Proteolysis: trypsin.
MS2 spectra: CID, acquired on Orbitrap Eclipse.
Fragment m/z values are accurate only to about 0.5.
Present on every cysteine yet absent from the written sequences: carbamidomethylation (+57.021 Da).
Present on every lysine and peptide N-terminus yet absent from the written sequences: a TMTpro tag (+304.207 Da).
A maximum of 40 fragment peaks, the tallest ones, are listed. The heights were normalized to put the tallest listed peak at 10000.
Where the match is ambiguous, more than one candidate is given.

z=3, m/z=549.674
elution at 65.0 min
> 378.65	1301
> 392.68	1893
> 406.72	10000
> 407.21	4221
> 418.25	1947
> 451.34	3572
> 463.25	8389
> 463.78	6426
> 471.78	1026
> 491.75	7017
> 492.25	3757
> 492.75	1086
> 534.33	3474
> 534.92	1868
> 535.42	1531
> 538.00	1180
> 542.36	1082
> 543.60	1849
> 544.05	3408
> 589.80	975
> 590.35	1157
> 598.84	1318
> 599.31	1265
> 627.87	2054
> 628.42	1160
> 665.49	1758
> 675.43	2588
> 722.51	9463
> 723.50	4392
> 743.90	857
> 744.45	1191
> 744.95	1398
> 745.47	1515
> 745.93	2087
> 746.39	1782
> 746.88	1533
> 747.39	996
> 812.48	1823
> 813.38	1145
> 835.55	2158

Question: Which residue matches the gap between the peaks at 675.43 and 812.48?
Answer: The residue matching the gap of 137.05 is histidine (H), residue mass 137.06.

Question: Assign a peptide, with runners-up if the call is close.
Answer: LEQHLGLTK, 99%

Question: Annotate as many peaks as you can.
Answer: 406.72 -> b4++; 418.25 -> b1 or y5++; 451.34 -> y1; 463.25 -> b5++; 491.75 -> b6++; 544.05 -> parent-H2O+++; 598.84 -> b8++; 665.49 -> y3; 675.43 -> b3; 722.51 -> y4; 723.50 -> y4 M+1; 812.48 -> b4; 813.38 -> b4 M+1; 835.55 -> y5

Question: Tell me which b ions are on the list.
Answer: b3, b4, b5, b6 and b8.

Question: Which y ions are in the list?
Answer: y1, y3, y4 and y5.